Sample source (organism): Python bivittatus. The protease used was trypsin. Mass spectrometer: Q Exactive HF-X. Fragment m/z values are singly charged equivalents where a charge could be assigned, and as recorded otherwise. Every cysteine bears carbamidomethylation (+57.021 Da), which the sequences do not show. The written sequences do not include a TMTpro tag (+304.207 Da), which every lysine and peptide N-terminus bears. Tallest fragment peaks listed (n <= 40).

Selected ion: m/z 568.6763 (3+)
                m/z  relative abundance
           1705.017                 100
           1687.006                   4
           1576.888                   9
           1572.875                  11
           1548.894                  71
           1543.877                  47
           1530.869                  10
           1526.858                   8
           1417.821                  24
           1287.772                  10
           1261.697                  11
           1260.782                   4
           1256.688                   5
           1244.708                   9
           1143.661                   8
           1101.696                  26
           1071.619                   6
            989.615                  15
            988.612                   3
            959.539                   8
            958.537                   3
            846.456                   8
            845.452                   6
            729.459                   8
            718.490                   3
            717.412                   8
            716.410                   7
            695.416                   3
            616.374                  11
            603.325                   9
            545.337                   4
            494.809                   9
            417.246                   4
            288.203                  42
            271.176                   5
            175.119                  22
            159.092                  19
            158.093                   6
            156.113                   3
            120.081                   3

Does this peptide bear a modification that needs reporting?
No, none.

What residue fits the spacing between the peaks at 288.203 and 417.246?
The gap equals 129.043 and corresponds to glutamate (E), which has a residue mass of 129.043.

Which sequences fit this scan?
RTALLELWELR
Estimated confidence: 99%

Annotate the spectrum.
288.203  y2
1101.696  b7
175.119  y1
159.092  imm W
616.374  b3-NH3
1287.772  b8
603.325  y4
494.809  b6^2+
729.459  b4-NH3
716.410  y5
1071.619  y8
158.093  y1-NH3
845.452  y6
271.176  y2-NH3
545.337  b2-NH3
417.246  y3
958.537  y7
988.612  b6

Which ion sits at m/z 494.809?
You are looking at b6^2+ at m/z 494.809, which corresponds to the first 6 residues (RTALLE), charge 2+.

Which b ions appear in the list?
b6, b7 and b8.